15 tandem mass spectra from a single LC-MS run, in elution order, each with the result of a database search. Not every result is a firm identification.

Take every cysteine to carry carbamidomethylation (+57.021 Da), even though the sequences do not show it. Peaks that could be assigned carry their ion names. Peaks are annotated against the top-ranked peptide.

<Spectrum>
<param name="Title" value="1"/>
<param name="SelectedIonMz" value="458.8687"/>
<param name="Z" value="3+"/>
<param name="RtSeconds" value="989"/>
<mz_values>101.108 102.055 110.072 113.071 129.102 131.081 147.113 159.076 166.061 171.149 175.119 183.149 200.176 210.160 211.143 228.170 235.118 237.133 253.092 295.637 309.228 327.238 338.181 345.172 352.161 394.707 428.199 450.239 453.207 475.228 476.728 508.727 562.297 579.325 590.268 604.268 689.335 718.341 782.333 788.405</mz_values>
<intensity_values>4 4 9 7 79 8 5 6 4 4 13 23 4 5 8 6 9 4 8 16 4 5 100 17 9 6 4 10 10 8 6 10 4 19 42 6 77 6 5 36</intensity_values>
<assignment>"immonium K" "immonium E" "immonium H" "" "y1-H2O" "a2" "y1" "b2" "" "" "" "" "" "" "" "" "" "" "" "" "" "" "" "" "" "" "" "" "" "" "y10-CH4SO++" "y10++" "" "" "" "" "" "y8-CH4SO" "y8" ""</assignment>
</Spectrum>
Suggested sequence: GTAEPHSASDAGM[Oxidation]K (90%)
Mass error: -2.8 ppm; Cleavages seen: 4 of 13; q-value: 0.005
Likely interfering peptide: KVVHDYR, charge 2, m/z 458.75; its peaks: 175.119 y1 | 228.170 b2 | 327.238 b3 | 338.181 y2 | 453.207 y3 | 579.325 b5 | 590.268 y4 | 689.335 y5 | 788.405 y6

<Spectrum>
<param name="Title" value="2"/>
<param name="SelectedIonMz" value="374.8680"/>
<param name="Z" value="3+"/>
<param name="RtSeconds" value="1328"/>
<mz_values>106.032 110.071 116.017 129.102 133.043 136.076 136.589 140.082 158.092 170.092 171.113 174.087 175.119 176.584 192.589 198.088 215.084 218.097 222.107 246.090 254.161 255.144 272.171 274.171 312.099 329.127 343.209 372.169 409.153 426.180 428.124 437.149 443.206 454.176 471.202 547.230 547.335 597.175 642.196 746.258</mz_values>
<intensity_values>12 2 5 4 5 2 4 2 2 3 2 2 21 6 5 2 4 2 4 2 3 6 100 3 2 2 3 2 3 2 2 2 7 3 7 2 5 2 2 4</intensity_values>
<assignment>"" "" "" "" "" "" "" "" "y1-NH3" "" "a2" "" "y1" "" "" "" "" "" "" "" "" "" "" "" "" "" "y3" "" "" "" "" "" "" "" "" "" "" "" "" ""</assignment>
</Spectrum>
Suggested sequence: TPPKSPGDPAR (30%); or TPPKSPGDAPR (30%)
The order of two neighbouring residues is in doubt.

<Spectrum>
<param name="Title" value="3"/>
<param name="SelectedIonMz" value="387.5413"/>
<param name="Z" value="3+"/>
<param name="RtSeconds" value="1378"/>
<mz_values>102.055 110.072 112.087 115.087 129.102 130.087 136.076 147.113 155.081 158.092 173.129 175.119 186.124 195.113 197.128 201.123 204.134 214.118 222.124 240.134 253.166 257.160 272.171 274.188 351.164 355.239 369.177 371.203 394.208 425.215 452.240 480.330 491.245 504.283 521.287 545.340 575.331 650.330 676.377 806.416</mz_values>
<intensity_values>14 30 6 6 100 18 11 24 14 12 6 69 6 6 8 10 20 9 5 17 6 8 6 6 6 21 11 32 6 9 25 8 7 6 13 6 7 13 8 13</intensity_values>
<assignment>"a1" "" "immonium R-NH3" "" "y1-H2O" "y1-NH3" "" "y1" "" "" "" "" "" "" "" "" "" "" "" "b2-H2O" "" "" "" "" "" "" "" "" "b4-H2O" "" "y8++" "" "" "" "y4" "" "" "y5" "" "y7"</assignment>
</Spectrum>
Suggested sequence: EKPGVESMRK (99%)
Mass error: +0.1 ppm; Cleavages seen: 5 of 9; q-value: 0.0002

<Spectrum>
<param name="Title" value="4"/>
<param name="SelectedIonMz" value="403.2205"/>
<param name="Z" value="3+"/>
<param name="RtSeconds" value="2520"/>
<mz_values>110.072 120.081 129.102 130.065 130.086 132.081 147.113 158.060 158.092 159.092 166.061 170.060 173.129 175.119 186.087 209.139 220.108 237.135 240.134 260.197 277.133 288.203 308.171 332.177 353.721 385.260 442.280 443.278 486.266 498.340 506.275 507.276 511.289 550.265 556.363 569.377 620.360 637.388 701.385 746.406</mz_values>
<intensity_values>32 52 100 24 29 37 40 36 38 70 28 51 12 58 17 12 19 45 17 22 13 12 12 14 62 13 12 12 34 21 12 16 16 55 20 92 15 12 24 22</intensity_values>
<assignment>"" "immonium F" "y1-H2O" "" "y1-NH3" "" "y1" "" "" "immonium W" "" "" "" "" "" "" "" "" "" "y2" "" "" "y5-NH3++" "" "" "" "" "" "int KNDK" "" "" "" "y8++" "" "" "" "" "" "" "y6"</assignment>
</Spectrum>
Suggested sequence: WFKNDKEIK (98%)
Mass error: -0.0 ppm; Cleavages seen: 4 of 8; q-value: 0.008

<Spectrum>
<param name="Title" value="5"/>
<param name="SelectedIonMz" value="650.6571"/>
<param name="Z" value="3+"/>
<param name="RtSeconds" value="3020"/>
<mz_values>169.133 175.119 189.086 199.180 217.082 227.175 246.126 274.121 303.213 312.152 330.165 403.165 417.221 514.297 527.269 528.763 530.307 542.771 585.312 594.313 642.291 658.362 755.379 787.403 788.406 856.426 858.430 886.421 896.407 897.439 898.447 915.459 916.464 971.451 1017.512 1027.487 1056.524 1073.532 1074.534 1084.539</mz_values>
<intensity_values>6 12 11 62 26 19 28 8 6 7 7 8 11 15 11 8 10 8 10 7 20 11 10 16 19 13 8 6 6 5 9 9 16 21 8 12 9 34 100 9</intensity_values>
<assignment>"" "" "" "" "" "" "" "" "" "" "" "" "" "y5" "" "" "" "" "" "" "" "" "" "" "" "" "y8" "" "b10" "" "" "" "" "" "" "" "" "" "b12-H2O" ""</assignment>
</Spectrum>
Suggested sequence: TPGPPSSQGSPVDTQPAAQK (60%)
Likely interfering peptide: IIGTQEQLNQR, charge 2, m/z 650.35; its peaks: 175.119 y1 | 227.175 b2 | 417.221 y3 | 530.307 y4 | 658.362 y5 | 787.403 y6 | 915.459 y7 | 1073.532 y9

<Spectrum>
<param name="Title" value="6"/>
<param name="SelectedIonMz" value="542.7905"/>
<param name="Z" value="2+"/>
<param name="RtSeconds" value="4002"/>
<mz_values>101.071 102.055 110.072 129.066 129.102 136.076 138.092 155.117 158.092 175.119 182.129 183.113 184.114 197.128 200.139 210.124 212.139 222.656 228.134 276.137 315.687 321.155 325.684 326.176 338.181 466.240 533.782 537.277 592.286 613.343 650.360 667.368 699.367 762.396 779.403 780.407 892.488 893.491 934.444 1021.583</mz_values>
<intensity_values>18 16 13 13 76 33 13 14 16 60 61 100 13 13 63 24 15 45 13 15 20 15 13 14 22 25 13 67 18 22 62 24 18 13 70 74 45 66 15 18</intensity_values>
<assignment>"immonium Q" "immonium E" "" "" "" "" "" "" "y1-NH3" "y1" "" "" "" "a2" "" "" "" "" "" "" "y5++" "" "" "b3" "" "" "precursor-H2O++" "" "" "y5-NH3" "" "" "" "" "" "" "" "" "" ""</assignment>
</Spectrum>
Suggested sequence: [Gln->pyro-Glu]-QLTEADLRR (65%)
Likely interfering peptide: QVAGTM[Oxidation]KLELAQYR, charge 3, m/z 541.96; its peaks: 228.134 b2 | 338.181 y2 | 466.240 y3 | 537.277 y4 | 650.360 y5 | 779.403 y6 | 892.488 y7

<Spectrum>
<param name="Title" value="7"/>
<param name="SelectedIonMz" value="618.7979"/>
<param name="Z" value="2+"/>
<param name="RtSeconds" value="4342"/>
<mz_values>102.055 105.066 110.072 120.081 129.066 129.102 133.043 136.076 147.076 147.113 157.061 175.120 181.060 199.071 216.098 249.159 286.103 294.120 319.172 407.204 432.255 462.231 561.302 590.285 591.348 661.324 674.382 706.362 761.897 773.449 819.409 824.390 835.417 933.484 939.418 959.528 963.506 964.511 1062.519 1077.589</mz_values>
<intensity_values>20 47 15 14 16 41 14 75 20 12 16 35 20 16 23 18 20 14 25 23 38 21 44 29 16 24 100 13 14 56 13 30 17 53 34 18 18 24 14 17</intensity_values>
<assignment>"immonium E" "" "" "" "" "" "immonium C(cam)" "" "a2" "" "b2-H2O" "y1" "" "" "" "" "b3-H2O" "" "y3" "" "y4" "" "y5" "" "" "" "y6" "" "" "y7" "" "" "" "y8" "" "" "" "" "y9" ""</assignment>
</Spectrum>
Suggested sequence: SSECVLELGSR (99%)
Mass error: -0.3 ppm; Cleavages seen: 8 of 10; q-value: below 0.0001

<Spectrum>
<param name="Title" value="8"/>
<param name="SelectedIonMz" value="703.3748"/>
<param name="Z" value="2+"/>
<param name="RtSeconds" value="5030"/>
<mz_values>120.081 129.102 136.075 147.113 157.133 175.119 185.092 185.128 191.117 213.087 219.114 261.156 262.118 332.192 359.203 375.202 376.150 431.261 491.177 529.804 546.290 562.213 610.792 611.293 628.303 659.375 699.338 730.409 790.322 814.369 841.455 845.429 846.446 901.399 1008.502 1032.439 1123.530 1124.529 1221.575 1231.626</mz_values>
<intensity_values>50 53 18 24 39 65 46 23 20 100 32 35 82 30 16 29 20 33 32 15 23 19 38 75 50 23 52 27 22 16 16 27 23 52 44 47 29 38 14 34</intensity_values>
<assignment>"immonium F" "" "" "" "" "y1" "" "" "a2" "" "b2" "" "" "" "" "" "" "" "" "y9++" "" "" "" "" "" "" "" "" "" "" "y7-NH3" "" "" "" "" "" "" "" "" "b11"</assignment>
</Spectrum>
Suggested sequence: AFETVAIDRLDR (65%); or AFETVALDRLDR (20%)
Leucine and isoleucine cannot be told apart here.
Likely interfering peptide: LAPDYDALDVANK, charge 2, m/z 702.85; its peaks: 147.113 y1 | 185.128 b2 | 261.156 y2 | 332.192 y3 | 431.261 y4 | 546.290 y5 | 659.375 y6 | 730.409 y7 | 1008.502 y9 | 1123.530 y10

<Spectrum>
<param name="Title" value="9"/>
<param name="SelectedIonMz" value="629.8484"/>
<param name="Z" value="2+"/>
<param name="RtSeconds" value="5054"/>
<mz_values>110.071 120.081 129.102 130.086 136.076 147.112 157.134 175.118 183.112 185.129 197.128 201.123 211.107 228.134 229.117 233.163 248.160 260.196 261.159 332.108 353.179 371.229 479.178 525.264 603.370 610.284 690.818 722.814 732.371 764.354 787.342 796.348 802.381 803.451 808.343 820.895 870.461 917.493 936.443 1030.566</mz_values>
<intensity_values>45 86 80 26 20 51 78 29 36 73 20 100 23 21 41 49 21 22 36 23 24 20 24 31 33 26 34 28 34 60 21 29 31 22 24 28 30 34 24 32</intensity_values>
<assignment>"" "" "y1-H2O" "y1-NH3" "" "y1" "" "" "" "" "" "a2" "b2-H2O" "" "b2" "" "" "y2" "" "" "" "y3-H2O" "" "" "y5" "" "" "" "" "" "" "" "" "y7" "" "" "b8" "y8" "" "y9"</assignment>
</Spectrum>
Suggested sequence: EVLNAETIEIK (99%)
Mass error: +0.5 ppm; Cleavages seen: 7 of 10; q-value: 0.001

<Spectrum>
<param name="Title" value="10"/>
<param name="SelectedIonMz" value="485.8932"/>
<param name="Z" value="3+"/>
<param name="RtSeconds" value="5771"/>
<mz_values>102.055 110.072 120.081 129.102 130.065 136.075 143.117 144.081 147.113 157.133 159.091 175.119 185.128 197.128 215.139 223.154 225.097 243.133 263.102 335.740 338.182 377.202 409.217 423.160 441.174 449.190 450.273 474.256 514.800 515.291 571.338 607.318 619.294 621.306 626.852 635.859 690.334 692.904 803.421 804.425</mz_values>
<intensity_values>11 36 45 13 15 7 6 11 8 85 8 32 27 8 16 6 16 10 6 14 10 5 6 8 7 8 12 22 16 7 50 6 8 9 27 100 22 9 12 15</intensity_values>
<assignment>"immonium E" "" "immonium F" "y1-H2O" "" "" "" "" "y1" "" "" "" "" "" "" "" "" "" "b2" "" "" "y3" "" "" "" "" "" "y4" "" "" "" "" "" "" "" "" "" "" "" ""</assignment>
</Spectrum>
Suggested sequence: FDTDELNFPTEK (90%)
Mass error: +0.8 ppm; Cleavages seen: 4 of 11; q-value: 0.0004

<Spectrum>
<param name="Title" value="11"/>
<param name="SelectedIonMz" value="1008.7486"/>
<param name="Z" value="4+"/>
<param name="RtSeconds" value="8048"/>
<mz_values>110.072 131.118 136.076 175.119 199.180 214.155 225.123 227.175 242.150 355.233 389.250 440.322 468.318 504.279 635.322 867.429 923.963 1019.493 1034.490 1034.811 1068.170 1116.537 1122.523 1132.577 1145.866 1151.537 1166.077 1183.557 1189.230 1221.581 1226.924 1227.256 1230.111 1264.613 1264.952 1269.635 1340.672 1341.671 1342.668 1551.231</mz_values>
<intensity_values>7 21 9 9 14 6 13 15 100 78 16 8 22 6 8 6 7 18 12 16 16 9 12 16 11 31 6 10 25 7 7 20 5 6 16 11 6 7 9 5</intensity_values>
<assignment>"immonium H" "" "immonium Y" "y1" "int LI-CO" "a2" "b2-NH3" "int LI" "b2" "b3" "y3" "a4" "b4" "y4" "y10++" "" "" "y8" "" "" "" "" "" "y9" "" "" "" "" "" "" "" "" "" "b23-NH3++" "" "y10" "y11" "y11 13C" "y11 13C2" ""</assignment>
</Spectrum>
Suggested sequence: LQLIISYTGSNCSHQVQQELSGTFAHLCQQVDITR (90%)
Mass error: +0.6 ppm; Cleavages seen: 10 of 34; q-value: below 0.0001

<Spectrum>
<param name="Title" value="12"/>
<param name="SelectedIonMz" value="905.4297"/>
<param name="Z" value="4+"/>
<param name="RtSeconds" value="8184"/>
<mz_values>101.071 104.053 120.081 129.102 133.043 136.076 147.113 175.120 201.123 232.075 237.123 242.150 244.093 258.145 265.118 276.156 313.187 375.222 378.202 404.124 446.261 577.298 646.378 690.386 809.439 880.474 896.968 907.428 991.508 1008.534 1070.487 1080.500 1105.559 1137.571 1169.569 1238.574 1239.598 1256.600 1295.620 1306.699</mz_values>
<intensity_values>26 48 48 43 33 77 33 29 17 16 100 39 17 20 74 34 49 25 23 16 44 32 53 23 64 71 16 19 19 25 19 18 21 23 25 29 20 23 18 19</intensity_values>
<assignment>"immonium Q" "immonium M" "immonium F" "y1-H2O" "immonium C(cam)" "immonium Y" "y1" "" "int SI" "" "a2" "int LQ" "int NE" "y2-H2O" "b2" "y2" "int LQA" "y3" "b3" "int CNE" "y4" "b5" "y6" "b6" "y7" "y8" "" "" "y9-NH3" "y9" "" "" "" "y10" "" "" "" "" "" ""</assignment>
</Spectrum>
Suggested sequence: TYLQALPYFDRLDYVSMMCNEQAYSIAVEK (90%)
Mass error: +0.5 ppm; Cleavages seen: 13 of 29; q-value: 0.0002

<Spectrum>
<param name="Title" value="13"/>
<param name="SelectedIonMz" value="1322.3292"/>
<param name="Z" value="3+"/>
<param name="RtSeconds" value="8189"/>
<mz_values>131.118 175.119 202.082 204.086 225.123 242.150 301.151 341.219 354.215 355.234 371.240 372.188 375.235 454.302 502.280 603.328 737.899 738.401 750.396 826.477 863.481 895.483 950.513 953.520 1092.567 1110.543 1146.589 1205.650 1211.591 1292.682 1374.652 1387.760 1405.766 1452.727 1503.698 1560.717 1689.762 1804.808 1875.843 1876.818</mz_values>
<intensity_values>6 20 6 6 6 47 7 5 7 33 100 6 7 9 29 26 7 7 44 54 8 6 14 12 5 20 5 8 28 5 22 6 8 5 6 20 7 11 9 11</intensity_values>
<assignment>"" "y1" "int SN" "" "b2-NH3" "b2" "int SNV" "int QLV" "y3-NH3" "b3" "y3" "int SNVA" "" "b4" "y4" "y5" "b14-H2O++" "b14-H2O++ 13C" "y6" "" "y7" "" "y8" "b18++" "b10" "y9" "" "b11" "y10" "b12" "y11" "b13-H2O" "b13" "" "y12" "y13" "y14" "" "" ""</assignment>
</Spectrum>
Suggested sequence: IQLVSSTPHELSISISNVALADEGEYTCSIFTMPVR (99%)
Mass error: +1.5 ppm; Cleavages seen: 21 of 35; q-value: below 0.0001

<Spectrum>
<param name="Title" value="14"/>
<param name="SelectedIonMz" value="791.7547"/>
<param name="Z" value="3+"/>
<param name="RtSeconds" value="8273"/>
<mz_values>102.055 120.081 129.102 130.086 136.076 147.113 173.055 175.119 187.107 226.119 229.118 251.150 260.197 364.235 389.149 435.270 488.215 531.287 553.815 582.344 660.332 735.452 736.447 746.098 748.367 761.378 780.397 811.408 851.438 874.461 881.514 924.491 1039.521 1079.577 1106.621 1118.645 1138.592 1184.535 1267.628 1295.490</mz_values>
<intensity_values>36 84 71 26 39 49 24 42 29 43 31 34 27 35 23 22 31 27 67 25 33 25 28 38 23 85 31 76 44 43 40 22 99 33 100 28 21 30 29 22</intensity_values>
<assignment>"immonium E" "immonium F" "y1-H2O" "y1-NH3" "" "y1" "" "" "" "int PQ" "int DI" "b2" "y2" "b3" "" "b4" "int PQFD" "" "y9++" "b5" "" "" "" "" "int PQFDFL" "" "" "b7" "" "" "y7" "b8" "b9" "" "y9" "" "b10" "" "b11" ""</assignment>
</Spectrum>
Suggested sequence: IHLAFNDIDVEPQFDFLVIK (99%)
Mass error: +0.3 ppm; Cleavages seen: 12 of 19; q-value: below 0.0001
Likely interfering peptide: LCDFGVSGQLIDSMANSFVGTR, charge 3, m/z 792.04; its peaks: 175.119 y1 | 389.149 b3 | 780.397 y7 | 851.438 y8 | 1184.535 y11

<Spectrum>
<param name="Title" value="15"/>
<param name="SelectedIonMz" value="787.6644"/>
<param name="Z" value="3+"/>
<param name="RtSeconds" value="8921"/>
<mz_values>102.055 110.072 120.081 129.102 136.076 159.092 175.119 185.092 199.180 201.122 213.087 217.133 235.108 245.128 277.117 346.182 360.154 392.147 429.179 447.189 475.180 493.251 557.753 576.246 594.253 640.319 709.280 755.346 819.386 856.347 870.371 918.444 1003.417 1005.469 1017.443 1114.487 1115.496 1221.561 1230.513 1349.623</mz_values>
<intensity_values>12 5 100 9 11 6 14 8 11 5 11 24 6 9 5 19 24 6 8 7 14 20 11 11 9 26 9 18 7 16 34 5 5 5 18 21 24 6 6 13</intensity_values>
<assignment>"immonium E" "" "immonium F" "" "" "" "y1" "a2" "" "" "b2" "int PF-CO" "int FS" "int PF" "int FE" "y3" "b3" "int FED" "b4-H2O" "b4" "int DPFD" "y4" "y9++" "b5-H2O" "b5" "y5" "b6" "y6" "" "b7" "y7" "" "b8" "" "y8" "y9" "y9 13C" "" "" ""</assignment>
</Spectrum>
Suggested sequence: DPFSFDFFEDPFDDFFGNR (99%)
Mass error: +0.7 ppm; Cleavages seen: 15 of 18; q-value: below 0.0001

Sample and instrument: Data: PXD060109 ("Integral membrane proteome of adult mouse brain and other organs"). The sample material stems from Mus musculus. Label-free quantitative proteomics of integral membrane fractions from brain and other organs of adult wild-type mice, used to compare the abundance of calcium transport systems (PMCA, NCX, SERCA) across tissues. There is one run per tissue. The digestion used trypsin.